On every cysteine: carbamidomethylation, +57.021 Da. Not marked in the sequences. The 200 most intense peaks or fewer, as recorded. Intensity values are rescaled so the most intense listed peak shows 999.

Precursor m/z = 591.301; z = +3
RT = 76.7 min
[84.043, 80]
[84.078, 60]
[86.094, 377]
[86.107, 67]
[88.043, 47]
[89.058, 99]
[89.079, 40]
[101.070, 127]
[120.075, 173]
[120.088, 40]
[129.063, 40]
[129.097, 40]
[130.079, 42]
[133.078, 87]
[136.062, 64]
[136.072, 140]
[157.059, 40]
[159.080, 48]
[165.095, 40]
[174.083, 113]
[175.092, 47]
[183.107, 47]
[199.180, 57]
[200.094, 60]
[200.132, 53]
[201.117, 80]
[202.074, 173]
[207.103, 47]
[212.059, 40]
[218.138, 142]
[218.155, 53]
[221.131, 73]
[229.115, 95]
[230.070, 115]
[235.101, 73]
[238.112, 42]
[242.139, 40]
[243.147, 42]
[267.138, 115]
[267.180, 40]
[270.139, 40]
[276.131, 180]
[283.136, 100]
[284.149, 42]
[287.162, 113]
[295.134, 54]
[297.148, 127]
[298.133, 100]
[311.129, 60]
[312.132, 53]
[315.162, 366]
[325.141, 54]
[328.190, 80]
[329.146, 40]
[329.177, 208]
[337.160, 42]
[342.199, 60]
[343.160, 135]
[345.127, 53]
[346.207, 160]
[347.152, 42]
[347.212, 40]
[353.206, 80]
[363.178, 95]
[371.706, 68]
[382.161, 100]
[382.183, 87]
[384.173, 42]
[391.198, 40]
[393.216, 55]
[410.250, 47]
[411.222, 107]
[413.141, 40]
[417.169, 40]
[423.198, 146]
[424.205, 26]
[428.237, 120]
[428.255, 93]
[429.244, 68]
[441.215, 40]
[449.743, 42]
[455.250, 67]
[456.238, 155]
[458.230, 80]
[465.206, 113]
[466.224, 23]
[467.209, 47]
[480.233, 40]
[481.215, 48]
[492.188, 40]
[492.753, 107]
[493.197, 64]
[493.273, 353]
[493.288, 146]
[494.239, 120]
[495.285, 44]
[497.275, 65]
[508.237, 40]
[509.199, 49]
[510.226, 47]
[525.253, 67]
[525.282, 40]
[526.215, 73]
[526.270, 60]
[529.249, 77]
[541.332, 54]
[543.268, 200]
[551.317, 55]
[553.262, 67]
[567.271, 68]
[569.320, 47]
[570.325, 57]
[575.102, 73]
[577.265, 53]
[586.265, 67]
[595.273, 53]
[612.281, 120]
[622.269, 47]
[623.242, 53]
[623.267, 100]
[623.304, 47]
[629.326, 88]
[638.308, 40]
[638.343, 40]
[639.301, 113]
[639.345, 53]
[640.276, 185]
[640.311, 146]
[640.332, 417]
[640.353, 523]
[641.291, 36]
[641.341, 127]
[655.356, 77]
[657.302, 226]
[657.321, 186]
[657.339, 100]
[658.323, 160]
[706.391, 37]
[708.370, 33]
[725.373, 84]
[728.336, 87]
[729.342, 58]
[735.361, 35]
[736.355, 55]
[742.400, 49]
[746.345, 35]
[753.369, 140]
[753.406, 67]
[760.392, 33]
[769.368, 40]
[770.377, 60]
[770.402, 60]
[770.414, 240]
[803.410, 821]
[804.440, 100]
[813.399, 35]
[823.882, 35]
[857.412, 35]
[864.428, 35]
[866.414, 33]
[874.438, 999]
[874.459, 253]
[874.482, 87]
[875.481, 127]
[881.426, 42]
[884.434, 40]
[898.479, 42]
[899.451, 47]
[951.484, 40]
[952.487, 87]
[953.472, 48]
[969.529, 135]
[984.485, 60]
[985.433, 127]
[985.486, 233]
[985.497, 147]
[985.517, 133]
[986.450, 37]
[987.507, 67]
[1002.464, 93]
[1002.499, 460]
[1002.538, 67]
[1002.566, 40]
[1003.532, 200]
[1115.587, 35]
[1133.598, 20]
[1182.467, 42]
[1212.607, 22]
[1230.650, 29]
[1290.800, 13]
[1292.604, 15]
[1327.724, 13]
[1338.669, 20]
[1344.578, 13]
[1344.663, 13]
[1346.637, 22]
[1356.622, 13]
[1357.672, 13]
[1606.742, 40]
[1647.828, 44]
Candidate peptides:
1) NSLIDNIQAYFFQAK - low
2) NSLLDNIQAYFFQAK - low
Fragment ions (top candidate): 874.438: y7, 803.410: y6, 640.353: y5, 1002.499: y8, 86.094: immonium L/I, 315.162: b3, 493.273: y4, 985.486: y8-NH3, 329.177: y3-NH3, 543.268: b5, 657.321: b6, 346.207: y3, 658.323: b6 M+1, 423.198: int. FFQ, 753.369: b7-NH3, 343.160: int. IDN, 101.070: immonium Q, 494.239: int. FFQA, 639.301: b6-H2O, 411.222: b4-NH3, 298.133: b3-NH3, 428.255: b4, 629.326: a6, 952.487: b9-NH3, 84.043: immonium Q-NH3, 586.265: int. YFFQ, 770.402: b7, 342.199: int. LID, 881.426: b8-NH3, 347.212: y3 M+1, 951.484: b9-H2O, 165.095: y3-NH3++, 857.412: y7-NH3, 1115.587: y9, 424.205: int. FFQ M+1, 1212.607: y10-NH3, 1344.663: y11

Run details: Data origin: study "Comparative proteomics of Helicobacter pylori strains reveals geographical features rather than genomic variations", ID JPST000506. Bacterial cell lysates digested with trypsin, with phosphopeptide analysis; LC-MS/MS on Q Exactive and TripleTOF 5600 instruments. Experimental condition: organism: Helicobacter pylori. The sample was digested using trypsin.